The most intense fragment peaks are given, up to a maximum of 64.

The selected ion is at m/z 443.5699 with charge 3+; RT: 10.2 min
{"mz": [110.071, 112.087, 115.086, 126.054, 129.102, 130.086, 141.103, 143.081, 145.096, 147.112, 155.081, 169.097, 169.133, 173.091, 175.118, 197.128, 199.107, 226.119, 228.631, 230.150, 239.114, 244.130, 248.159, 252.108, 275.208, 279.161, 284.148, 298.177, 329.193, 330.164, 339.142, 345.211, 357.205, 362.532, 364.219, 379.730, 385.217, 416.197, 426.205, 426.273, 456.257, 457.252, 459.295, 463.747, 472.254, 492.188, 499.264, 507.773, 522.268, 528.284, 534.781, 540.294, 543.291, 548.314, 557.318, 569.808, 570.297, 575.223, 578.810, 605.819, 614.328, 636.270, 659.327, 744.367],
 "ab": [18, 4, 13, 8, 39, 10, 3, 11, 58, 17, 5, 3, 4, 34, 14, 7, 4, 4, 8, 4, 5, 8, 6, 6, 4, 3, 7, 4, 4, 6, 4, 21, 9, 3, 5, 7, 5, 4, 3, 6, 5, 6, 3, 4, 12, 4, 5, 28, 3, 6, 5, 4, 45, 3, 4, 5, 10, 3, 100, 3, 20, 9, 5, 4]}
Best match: TAAAASEKNRGPR
Match probability: 0.99
Modified residues: none | Error: -5.9 ppm | Bond coverage: 8 of 12 | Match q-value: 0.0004 | Taxon: Homo sapiens | Measured neutral mass: 1327.688 Da
Identified fragments:
175.12 → y1
329.19 → y3
364.22 → y6^2
472.25 → y8^2
507.77 → y9^2
543.29 → y10^2
362.53 → y10^3
578.81 → y11^2
614.33 → y12^2
173.09 → b2
244.13 → b3
499.26 → y9-NH3^2
534.78 → y10-NH3^2
569.81 → y11-H2O^2
570.30 → y11-NH3^2
605.82 → y12-NH3^2
155.08 → b2-H2O
226.12 → b3-H2O
145.10 → a2
115.09 → internal-AA-CO
143.08 → internal-AA
528.28 → internal-EKNR
112.09 → R-NH3 immonium

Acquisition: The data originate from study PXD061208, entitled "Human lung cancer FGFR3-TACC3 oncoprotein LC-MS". Source species: Homo sapiens. Conditions of this sample: strain: A549; material: cell lysate immunoprecipitate; extract: anti-FLAG immunoprecipitation. The digest was prepared with trypsin. Spectra were recorded on Orbitrap Exploris 480 using HCD fragmentation.